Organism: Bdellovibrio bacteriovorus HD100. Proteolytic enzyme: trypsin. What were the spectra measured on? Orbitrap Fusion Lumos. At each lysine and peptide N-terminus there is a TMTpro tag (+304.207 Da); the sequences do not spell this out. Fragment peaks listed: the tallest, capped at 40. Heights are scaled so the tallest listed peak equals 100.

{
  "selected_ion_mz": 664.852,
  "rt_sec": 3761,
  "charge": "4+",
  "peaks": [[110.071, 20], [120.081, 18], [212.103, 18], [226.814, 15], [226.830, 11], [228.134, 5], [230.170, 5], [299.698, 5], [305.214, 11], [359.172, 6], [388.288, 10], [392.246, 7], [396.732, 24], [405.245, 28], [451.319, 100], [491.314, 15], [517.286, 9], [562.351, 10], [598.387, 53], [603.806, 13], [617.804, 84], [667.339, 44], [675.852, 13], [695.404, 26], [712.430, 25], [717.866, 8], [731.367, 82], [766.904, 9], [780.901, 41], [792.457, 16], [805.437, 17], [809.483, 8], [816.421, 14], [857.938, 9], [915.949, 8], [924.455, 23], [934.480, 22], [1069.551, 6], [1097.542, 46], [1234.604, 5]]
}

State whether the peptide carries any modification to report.
No reportable modification.

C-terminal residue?
Lysine, symbol K.

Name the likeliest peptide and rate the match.
SVAGADEYHVQVATDPNFK (confidence 99%)

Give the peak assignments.
* 451.319 = y1
* 617.804 = b9++
* 731.367 = b11++
* 598.387 = y2
* 1097.542 = b8
* 667.339 = b10++
* 780.901 = b12++
* 405.245 = y4++
* 695.404 = y3-NH3
* 712.430 = y3
* 396.732 = y4-NH3++
* 924.455 = b15++
* 934.480 = b7
* 110.071 = immonium H
* 120.081 = immonium F
* 212.103 = int PN
* 805.437 = b6
* 792.457 = y4-NH3
* 491.314 = b2
* 816.421 = b13++
* 305.214 = whole tag
* 562.351 = b3
* 857.938 = b14-H2O++
* 809.483 = y4
* 915.949 = b15-NH3++
* 392.246 = b1
* 1069.551 = a8
* 359.172 = int PNF
* 228.134 = int VQ
* 299.698 = y2++
* 1234.604 = b9

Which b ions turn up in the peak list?
b1, b2, b3, b6, b7, b8, b9, b10, b11, b12, b13 and b15.

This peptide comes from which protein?
Fibronectin type-III domain-containing protein (Bd3610, Q6MHD9), residues 84 to 102.